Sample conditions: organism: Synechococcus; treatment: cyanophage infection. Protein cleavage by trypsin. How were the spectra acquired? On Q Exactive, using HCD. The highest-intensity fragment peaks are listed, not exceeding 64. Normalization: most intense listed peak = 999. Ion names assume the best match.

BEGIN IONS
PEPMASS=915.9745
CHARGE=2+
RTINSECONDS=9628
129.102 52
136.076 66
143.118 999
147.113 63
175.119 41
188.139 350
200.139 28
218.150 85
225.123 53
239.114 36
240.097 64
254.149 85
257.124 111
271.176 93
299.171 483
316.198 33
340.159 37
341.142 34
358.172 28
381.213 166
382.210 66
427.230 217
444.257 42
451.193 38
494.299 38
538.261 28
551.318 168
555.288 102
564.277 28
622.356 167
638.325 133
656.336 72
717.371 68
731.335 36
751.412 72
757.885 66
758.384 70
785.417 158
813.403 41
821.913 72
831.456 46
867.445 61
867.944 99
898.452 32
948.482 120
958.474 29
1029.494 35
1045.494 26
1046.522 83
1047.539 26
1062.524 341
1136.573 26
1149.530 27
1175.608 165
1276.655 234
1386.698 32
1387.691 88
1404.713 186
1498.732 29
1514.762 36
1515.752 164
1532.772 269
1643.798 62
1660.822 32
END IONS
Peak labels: 147.113 y1 +K | 218.150 y2 +A | 381.213 y3 +Y | 494.299 y4 +L | 551.318 y5 +G | 622.356 y6 +A | 785.417 y7 +Y | 948.482 y8 +Y | 1062.524 y9 +N | 1175.608 y10 +I | 1276.655 y11 +T | 1404.713 y12 +Q | 1532.772 y13 +Q | 1660.822 y14 +Q | 299.171 b2 +[Carbamidomethyl]-IQ | 427.230 b3 +Q | 555.288 b4 +Q | 656.336 b5 +T | 1046.522 b8 +INY | 129.102 y1-H2O | 200.139 y2-H2O | 1045.494 y9-NH3 | 1386.698 y12-H2O | 1387.691 y12-NH3 | 1514.762 y13-H2O | 1515.752 y13-NH3 | 757.885 y13-H2O++ | 758.384 y13-NH3++ | 1643.798 y14-NH3 | 821.913 y14-H2O++ | 538.261 b4-NH3 | 638.325 b5-H2O | 751.412 b6-H2O | 1029.494 b8-NH3 | 143.118 a1 | 271.176 a2 | 257.124 int QQ | 340.159 int QQT-H2O | 358.172 int QQT | 136.076 imm(Y)
Candidate: [Carbamidomethyl]-IQQQTINYYAGLYAK
Chance of being right: 60%
Observed mass: 1829.934 Da